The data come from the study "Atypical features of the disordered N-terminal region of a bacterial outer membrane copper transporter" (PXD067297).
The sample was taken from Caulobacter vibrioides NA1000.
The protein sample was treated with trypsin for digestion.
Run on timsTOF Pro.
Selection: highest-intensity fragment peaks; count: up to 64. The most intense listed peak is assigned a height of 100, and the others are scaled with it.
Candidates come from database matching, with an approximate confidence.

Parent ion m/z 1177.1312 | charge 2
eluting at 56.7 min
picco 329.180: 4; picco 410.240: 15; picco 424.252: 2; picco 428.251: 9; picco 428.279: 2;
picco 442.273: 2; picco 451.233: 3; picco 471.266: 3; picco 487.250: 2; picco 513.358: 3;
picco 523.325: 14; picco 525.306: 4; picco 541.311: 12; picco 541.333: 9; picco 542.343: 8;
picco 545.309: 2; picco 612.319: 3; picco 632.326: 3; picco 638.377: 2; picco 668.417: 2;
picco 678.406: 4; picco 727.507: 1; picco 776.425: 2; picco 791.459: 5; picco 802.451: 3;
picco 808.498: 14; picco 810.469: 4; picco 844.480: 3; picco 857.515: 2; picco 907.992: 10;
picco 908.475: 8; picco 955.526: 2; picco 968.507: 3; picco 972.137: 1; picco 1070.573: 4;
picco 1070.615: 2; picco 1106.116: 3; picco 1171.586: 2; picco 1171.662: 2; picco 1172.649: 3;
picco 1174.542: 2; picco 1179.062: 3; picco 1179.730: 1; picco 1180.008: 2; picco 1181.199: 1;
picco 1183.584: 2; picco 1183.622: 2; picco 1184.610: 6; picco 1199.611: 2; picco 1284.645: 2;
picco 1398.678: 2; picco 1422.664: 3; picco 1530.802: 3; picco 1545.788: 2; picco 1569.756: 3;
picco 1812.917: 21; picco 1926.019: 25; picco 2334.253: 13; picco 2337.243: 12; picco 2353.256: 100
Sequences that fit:
1. VNTILPGIFNTPLMNNAPEAVK (0.90)
Chemical formula: C106H173N27O31S | Calculated monoisotopic mass: 2352.2512 Da | Mass error: -1.4 ppm | Explained intensity: 60% | Backbone bonds with an ion: 8 of 21 | Protein: 3-hydroxyacyl CoA dehydrogenase (CCNA_00123, A0A0H3C4J0) | Location: 191-212 | Species: Caulobacter vibrioides
Ion assignments:
picco 329.180: 4 <NTI internal>; picco 410.240: 15 <b4-H2O>; picco 424.252: 2 <unknown>; picco 428.251: 9 <b4>; picco 428.279: 2 <unknown>;
picco 442.273: 2 <unknown>; picco 451.233: 3 <unknown>; picco 471.266: 3 <unknown>; picco 487.250: 2 <unknown>; picco 513.358: 3 <unknown>;
picco 523.325: 14 <b5-H2O>; picco 525.306: 4 <y5-H2O>; picco 541.311: 12 <unknown>; picco 541.333: 9 <b5>; picco 542.343: 8 <unknown>;
picco 545.309: 2 <unknown>; picco 612.319: 3 <unknown>; picco 632.326: 3 <unknown>; picco 638.377: 2 <b6>; picco 668.417: 2 <unknown>;
picco 678.406: 4 <unknown>; picco 727.507: 1 <unknown>; picco 776.425: 2 <unknown>; picco 791.459: 5 <b8-NH3>; picco 802.451: 3 <unknown>;
picco 808.498: 14 <b8>; picco 810.469: 4 <unknown>; picco 844.480: 3 <unknown>; picco 857.515: 2 <unknown>; picco 907.992: 10 <unknown>;
picco 908.475: 8 <unknown>; picco 955.526: 2 <unknown>; picco 968.507: 3 <unknown>; picco 972.137: 1 <unknown>; picco 1070.573: 4 <y20^2>;
picco 1070.615: 2 <unknown>; picco 1106.116: 3 <unknown>; picco 1171.586: 2 <unknown>; picco 1171.662: 2 <unknown>; picco 1172.649: 3 <unknown>;
picco 1174.542: 2 <unknown>; picco 1179.062: 3 <unknown>; picco 1179.730: 1 <unknown>; picco 1180.008: 2 <unknown>; picco 1181.199: 1 <unknown>;
picco 1183.584: 2 <unknown>; picco 1183.622: 2 <y11>; picco 1184.610: 6 <unknown>; picco 1199.611: 2 <unknown>; picco 1284.645: 2 <y12>;
picco 1398.678: 2 <y13>; picco 1422.664: 3 <unknown>; picco 1530.802: 3 <unknown>; picco 1545.788: 2 <y14>; picco 1569.756: 3 <unknown>;
picco 1812.917: 21 <y17>; picco 1926.019: 25 <y18>; picco 2334.253: 13 <unknown>; picco 2337.243: 12 <unknown>; picco 2353.256: 100 <p>